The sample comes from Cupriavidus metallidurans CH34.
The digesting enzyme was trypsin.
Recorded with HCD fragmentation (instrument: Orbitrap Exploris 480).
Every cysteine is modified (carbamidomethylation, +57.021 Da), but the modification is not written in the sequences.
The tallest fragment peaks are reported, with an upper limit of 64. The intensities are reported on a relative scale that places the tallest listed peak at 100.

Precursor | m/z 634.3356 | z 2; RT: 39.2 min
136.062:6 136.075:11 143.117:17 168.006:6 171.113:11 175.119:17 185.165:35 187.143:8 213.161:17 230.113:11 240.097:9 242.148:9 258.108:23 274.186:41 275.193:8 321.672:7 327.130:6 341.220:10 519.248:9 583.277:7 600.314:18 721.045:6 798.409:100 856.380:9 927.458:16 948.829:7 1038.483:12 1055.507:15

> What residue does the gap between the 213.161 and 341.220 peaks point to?
A gap of 128.059 fits glutamine (Q), residue mass 128.059.

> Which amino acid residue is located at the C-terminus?
Arginine, symbol R.

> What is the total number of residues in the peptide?
11 residues.

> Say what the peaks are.
798.409 y7, 274.186 y2, 185.165 a2, 258.108 int(QE), 600.314 y5, 175.119 y1, 213.161 b2, 927.458 y8, 1055.507 y9, 1038.483 y9-17, 230.113 int(QE-28), 341.220 b3, 240.097 int(QE-18), 519.248 y9-18^2+, 583.277 y5-17, 327.130 int(PND)

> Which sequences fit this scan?
VIQEPTPNDVR - high, 99%

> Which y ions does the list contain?
y1, y2, y5, y7, y8 and y9.

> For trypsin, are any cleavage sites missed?
No missed sites.